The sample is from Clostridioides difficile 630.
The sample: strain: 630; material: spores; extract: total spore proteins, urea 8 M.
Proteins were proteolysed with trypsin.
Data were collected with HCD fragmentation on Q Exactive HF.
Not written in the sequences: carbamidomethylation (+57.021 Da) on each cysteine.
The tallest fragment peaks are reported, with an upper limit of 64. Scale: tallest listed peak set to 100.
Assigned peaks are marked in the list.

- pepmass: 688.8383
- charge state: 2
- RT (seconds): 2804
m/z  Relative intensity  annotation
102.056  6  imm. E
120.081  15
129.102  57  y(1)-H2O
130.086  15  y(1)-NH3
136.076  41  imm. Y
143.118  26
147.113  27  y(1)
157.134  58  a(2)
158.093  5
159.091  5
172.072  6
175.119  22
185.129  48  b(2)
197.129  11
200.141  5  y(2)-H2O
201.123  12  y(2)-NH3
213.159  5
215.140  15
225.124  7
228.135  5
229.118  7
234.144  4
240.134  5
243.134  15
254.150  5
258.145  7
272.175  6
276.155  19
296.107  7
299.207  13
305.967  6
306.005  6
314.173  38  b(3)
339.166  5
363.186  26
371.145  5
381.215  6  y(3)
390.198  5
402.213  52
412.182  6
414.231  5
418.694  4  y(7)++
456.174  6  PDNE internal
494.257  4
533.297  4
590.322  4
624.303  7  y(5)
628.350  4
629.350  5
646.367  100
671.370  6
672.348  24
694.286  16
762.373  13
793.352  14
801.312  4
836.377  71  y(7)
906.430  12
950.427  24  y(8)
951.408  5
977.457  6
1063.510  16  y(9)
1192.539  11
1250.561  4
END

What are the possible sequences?
ALELNPDNEYAK (prob. 0.99)

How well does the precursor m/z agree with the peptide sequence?
m/z calculated: 688.8383. Resulting error: +0.1 ppm.